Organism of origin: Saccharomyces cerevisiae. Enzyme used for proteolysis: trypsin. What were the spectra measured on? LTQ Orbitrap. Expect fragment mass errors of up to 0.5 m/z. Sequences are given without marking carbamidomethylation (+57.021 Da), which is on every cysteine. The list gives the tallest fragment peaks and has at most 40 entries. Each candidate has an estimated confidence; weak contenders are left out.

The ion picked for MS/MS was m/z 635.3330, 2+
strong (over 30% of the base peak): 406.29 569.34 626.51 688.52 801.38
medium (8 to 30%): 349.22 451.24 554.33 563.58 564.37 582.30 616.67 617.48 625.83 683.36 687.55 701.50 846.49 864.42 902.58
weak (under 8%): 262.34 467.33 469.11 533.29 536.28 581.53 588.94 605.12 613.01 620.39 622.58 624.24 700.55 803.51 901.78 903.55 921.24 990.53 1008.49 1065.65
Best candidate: FGYTILYGSSR[+6.0201]
Confidence: 75%
Other possibilities: something unlisted (prob. 25%)
Neutral mass: 1268.651 Da
Annotated peaks:
b4-H2O 451.24
b4 469.11
y9^2 533.29
a5 554.33
b5-H2O 564.37
b5 582.30
precursor-H2O^2 626.51
y6 688.52
y7 801.38
y8 902.58
y8+i 903.55
y9 1065.65